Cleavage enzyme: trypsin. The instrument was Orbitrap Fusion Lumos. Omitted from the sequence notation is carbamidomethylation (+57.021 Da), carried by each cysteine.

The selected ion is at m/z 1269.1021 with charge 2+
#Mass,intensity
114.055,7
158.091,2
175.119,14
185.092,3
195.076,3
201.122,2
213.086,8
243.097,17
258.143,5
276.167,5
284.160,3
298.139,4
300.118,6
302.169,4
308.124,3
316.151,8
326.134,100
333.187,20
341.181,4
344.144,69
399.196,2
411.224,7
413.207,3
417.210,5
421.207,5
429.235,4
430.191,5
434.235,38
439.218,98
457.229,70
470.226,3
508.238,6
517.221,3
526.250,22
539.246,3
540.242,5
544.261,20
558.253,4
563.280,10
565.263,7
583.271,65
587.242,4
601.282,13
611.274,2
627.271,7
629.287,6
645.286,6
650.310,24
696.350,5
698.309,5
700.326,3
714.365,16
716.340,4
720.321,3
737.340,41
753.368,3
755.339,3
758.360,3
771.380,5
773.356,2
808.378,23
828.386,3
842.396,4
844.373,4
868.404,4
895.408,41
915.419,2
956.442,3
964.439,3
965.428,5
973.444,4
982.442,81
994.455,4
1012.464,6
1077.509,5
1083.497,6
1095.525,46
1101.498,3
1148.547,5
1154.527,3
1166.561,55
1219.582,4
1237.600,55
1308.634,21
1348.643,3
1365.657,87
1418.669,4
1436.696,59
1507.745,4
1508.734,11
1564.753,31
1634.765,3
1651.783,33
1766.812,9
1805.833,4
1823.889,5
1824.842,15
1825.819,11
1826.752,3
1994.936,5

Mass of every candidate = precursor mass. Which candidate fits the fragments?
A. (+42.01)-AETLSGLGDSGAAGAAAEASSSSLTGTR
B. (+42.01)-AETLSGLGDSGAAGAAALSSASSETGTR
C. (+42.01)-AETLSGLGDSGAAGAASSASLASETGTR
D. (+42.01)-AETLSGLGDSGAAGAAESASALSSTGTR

(+42.01)-AETLSGLGDSGAAGAAALSSASSETGTR, labeled B. Matched b and y ions per candidate: 24 for A, 30 for B, 25 for C and 23 for D.

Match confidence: almost certain
Peak annotations: 175.119 -> y1 +R, 276.167 -> y2 +T, 333.187 -> y3 +G, 434.235 -> y4 +T, 563.280 -> y5 +E, 650.310 -> y6 +S, 737.340 -> y7 +S, 808.378 -> y8 +A, 895.408 -> y9 +S, 982.442 -> y10 +S, 1095.525 -> y11 +L, 1166.561 -> y12 +A, 1237.600 -> y13 +A, 1308.634 -> y14 +A, 1365.657 -> y15 +G, 1436.696 -> y16 +A, 1507.745 -> y17 +A, 1564.753 -> y18 +G, 1651.783 -> y19 +S, 1766.812 -> y20 +D, 114.055 -> b1 +(+42.01)-A, 243.097 -> b2 +E, 344.144 -> b3 +T, 457.229 -> b4 +L, 544.261 -> b5 +S, 601.282 -> b6 +G, 714.365 -> b7 +L, 771.380 -> b8 +G, 973.444 -> b10 +DS, 1101.498 -> b12 +GA, 158.091 -> y1-NH3, 417.210 -> y4-NH3, 720.321 -> y7-NH3, 964.439 -> y10-H2O, 1077.509 -> y11-H2O, 1148.547 -> y12-H2O, 1219.582 -> y13-H2O, 1348.643 -> y15-NH3, 1634.765 -> y19-NH3, 1805.833 -> y21-H2O, 326.134 -> b3-H2O, 439.218 -> b4-H2O, 526.250 -> b5-H2O, 583.271 -> b6-H2O, 696.350 -> b7-H2O, 868.404 -> b9-H2O, 1012.464 -> b11-H2O, 1083.497 -> b12-H2O, 1154.527 -> b13-H2O, 316.151 -> a3, 429.235 -> a4, 201.122 -> int LS, 258.143 -> int LSG, 284.160 -> int TLS-H2O, 302.169 -> int TLS